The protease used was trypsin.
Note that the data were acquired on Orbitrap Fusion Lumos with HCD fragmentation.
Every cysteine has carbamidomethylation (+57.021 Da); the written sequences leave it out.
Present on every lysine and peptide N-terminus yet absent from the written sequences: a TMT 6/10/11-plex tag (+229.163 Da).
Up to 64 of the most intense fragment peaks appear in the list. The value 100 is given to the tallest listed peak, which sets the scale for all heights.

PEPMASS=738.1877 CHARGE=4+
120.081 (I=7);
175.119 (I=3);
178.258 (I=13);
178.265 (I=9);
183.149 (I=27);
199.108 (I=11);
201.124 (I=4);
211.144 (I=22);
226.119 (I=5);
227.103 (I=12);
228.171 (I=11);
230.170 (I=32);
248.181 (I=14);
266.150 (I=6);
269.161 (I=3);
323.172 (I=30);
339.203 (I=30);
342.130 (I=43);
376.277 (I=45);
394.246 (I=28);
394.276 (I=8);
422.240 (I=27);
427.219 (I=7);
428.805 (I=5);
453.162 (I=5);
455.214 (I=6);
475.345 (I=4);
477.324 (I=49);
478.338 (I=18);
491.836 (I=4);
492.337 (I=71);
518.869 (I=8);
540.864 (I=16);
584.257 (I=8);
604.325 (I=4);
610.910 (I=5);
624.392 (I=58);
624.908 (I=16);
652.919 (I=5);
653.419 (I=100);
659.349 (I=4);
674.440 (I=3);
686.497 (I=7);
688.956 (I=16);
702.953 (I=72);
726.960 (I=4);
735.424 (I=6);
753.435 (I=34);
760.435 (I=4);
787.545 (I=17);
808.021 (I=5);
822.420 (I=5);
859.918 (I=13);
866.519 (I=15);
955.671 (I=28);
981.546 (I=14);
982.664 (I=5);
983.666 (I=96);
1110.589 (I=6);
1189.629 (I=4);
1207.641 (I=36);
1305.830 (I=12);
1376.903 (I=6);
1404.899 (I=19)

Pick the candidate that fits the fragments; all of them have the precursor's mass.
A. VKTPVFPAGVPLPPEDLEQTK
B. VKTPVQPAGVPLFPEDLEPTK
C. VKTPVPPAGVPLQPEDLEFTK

It's C: VKTPVPPAGVPLQPEDLEFTK. Matched b and y ions by option: 7 for A, 7 for B and 21 for C.

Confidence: very high
Peak assignments: y1 +K (376.277) | y2 +T (477.324) | y3 +F (624.392) | y4 +E (753.435) | y5 +L (866.519) | y6 +D (981.546) | y7 +E (1110.589) | y8 +P (1207.641) | y8++ (604.325) | b2 +VK (686.497) | b3 +T (787.545) | b3++ (394.276) | b5 +PV (983.666) | b5++ (492.337) | b6++ +P (540.864) | b8++ +PA (624.908) | b9 +G (1305.830) | b9++ (653.419) | b10 +V (1404.899) | b10++ (702.953) | b12++ +PL (808.021) | y4-H2O (735.424) | y8-H2O (1189.629) | y9-H2O++ (659.349) | a5 (955.671) | a10 (1376.903) | int. PL-CO (183.149) | int. TP (199.108) | int. PL (211.144) | int. QP (226.119) | int. PE (227.103) | int. PPA (266.150) | int. PPAG (323.172) | int. PLQ (339.203) | int. PED (342.130) | int. PPAGV (422.240) | int. PEDL (455.214) | int. PEDLE (584.257) | imm(F) (120.081) | tag ion (230.170)